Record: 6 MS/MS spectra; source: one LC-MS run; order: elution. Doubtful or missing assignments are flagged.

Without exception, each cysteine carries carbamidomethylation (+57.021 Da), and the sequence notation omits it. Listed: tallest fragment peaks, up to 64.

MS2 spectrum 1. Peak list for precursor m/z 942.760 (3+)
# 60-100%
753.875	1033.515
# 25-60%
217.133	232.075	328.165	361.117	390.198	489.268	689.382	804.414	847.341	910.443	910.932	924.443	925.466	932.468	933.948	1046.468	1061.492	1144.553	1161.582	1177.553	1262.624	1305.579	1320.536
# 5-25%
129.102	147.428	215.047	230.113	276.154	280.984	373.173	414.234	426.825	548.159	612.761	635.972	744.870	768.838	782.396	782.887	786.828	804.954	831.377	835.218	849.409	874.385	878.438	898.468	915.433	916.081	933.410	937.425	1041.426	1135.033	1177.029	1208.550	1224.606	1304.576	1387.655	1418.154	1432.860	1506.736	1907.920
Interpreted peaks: 276.154 -> y2 +EK | 390.198 -> y3 +N | 489.268 -> y4 +V | 689.382 -> y6 +SI | 804.414 -> y7 +D | 932.468 -> y8 +Q | 1033.515 -> y9 +T | 1161.582 -> y10 +Q | 1262.624 -> y11 +T | 1506.736 -> y13 +PF | 753.875 -> y13++ | 782.396 -> y14++ +G | 1177.029 -> y21++ | 232.075 -> b2 +AC | 361.117 -> b3 +E | 831.377 -> b7 | 1046.468 -> b9 +SQ | 1320.536 -> b12 +CGG | 129.102 -> y1-H2O | 373.173 -> y3-NH3 | 915.433 -> y8-NH3 | 1144.553 -> y10-NH3 | 744.870 -> y13-H2O++ | 230.113 -> internal-TQ | 414.234 -> internal-SIVN
Putative IDs:
* ACEIKDNSQCGGPFTQTQDSIVNEK	confident, 99%
Modifications: only the fixed ones
Explained intensity: 50%

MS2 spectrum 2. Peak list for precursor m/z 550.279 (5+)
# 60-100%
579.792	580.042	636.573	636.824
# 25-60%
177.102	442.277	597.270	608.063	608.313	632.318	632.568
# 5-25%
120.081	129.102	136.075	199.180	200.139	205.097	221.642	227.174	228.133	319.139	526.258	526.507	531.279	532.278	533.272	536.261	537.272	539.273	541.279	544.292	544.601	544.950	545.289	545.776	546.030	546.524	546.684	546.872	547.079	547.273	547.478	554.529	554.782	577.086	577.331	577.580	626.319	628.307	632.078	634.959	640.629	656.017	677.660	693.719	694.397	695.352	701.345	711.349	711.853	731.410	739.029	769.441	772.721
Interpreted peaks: 597.270 -> y16+++ | 634.959 -> y17+++ +L | 677.660 -> y18+++ +K | 701.345 -> y19+++ +A | 739.029 -> y20+++ +L | 772.721 -> y21+++ +T | 205.097 -> b2 +GF | 319.139 -> b3 +N | 533.272 -> b5 +LT | 177.102 -> a2 | 546.684 -> prec-H2O^5 | 546.872 -> prec-NH3^5 | 120.081 -> Imm-F
Putative IDs:
* GFNLTLAKLPNNELHGQESHNSGNR	fairly confident, 90%
Modifications: none
Explained intensity: 18%

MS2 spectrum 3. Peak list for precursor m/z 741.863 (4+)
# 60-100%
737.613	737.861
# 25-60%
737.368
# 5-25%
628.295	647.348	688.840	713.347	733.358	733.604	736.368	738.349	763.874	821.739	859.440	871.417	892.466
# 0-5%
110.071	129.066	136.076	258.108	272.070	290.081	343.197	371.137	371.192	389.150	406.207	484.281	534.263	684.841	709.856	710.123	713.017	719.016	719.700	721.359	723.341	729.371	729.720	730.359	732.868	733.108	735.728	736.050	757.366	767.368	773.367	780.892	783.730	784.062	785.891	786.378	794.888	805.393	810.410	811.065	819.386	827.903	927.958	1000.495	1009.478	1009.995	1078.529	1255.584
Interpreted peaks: 406.207 -> y4 | 534.263 -> y5 +Q | 647.348 -> y6 +L | 810.410 -> y7 +Y | 688.840 -> y12++ | 757.366 -> y13++ +H | 729.371 -> y18+++ | 783.730 -> y19+++ +Y | 821.739 -> y20+++ +N | 859.440 -> y21+++ +L | 892.466 -> y22+++ +V | 290.081 -> b2 +EC | 389.150 -> b3 +V | 794.888 -> b12++ | 1009.478 -> b16++ | 719.016 -> b17+++ +H | 773.367 -> b18+++ +Y | 811.065 -> b19+++ +L | 272.070 -> b2-H2O | 371.137 -> b3-H2O | 785.891 -> b12-H2O++ | 786.378 -> b12-NH3++ | 1000.495 -> b16-H2O++ | 737.368 -> prec-H2O++++ | 737.613 -> prec-NH3++++ | 110.071 -> Imm-H | 136.076 -> Imm-Y | 737.861 -> prec-NH3++++ isotope | 784.062 -> y19+++ isotope
Putative IDs:
* ECVLNYRFQLQHPGFQHYLQSSGR	confident, 99%
Modifications: only the fixed ones
Explained intensity: 74%

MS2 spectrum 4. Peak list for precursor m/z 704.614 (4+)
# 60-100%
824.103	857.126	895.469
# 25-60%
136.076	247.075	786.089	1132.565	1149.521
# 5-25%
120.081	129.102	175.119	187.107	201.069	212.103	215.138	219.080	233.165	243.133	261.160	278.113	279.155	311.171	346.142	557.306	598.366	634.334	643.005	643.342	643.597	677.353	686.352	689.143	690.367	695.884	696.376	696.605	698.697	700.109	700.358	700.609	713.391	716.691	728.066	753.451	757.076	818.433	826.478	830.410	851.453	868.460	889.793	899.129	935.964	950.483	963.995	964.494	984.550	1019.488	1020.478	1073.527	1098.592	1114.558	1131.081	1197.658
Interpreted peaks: 175.119 -> y1 +R | 557.306 -> y5 | 279.155 -> y5++ | 728.066 -> y19+++ | 757.076 -> y20+++ +S | 786.089 -> y21+++ +S | 824.103 -> y22+++ +N | 857.126 -> y23+++ +V | 895.469 -> y24+++ +D | 247.075 -> b2 +MD | 346.142 -> b3 +V | 1073.527 -> b19++ | 219.080 -> a2 | 700.109 -> prec-H2O++++ | 700.358 -> prec-NH3++++ | 233.165 -> internal-FL-CO | 261.160 -> internal-FL | 120.081 -> Imm-F | 136.076 -> Imm-Y | 700.609 -> prec-NH3++++ isotope
Putative IDs:
* MDVNSSGRPDLYGHLRSFLLPEVGR	fairly confident, 90%
Modifications: none
Explained intensity: 58%

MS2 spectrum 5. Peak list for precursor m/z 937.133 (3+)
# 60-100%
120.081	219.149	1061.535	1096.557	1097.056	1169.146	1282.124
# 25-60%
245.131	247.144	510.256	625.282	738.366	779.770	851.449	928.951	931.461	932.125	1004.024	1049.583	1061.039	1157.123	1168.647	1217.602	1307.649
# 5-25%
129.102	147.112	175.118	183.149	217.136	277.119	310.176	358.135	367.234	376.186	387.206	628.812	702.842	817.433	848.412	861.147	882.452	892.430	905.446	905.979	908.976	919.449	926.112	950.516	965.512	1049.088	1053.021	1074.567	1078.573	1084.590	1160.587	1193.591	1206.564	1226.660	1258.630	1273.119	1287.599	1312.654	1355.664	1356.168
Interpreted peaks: 147.112 -> y1 +K | 310.176 -> y2 +Y | 510.256 -> y4 +AE | 625.282 -> y5 +D | 738.366 -> y6 +L | 851.449 -> y7 +L | 950.516 -> y8 +V | 1078.573 -> y9 +Q | 1193.591 -> y10 +D | 1307.649 -> y11 +N | 817.433 -> y14++ +RAV | 1004.024 -> y17++ +MLE | 1061.039 -> y18++ +N | 1096.557 -> y19++ +A | 1160.587 -> y20++ +Q | 1217.602 -> y21++ +N | 1282.124 -> y22++ +E | 1355.664 -> y23++ +F | 247.144 -> b2 +VF | 376.186 -> b3 +E | 129.102 -> y1-H2O | 1061.535 -> y9-NH3 | 1273.119 -> y22-H2O++ | 219.149 -> a2 | 931.461 -> prec-NH3+++ | 217.136 -> internal-ML-CO | 245.131 -> internal-ML | 277.119 -> internal-FE | 358.135 -> internal-NDQ | 120.081 -> Imm-F | 1097.056 -> y19++ isotope | 1356.168 -> y23++ isotope
Putative IDs:
* VFENQANMLERAVNDQVLLDAEYK	confident, 99%
Modifications: none
Explained intensity: 66%

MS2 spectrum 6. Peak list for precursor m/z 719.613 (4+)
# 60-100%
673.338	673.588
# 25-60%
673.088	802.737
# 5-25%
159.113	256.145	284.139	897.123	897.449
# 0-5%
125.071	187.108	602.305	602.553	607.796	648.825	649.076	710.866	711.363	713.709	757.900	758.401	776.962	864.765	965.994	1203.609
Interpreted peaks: 607.796 -> y10++ | 1203.609 -> y21++ | 802.737 -> y21+++ | 864.765 -> y22+++ +W | 648.825 -> y22++++ | 897.123 -> y23+++ +P | 673.088 -> y23++++ | 187.108 -> b2 +SV | 159.113 -> a2 | 649.076 -> y22++++ isotope | 673.338 -> y23++++ isotope | 673.588 -> y23++++ 2nd isotope
Putative IDs:
* SVPWPQGAVHFNLLDVAKDWNDNPR	tentative, 60%

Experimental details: The sample: run type: standard. Tandem mass spectra were obtained by HCD. These are synthetic peptides, not a digest.